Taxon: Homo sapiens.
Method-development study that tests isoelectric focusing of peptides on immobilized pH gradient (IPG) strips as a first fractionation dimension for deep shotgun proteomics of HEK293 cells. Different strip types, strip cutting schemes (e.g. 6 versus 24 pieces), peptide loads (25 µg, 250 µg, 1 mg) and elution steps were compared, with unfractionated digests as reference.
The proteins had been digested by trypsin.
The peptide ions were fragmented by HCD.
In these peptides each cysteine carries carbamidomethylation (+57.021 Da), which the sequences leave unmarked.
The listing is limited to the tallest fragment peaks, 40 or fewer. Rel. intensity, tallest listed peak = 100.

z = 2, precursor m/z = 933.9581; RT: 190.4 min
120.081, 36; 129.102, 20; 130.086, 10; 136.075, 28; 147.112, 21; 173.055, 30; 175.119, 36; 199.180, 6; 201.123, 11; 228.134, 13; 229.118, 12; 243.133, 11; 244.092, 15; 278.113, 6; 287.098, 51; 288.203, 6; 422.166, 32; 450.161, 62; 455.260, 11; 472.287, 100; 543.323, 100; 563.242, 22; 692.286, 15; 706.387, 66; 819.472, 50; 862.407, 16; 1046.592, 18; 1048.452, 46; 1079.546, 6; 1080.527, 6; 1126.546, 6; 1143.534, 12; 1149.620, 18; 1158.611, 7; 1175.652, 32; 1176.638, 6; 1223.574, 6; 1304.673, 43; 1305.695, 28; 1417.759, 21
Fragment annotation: 175.119 y(1) | 288.203 y(2) | 472.287 y(4) | 543.323 y(5) | 706.387 y(6) | 819.472 y(7) | 1046.592 y(9) | 1304.673 y(11) | 1417.759 y(12) | 173.055 b(1) | 287.098 b(2) | 450.161 b(3) | 563.242 b(4) | 692.286 b(5) | 1048.452 b(8) | 455.260 y(4)-17 | 1158.611 y(10)-17 | 1143.534 b(9)-18 | 422.166 a(3) | 201.123 int(SL) | 228.134 int(NL) | 243.133 int(LE) | 244.092 int(EN) | 278.113 int(NY) | 136.075 imm Y
Shortlist:
1. (+43.01)-ENYLEENLLYAPSLR, almost certain
Mods: carbamylation on the N-terminus
Formula: C83H127N21O28
Theoretical neutral mass: 1865.9159 Da
Precursor mass error: -7.7 ppm
Matched intensity: 78%
Backbone bonds with an ion: 12 of 14
Protein match: ATP-dependent RNA helicase DHX30 (DHX30, Q7L2E3)
Location: 959-973
Neutral mass: 1865.902 Da
Order taken from the database: N7-L8, P12-S13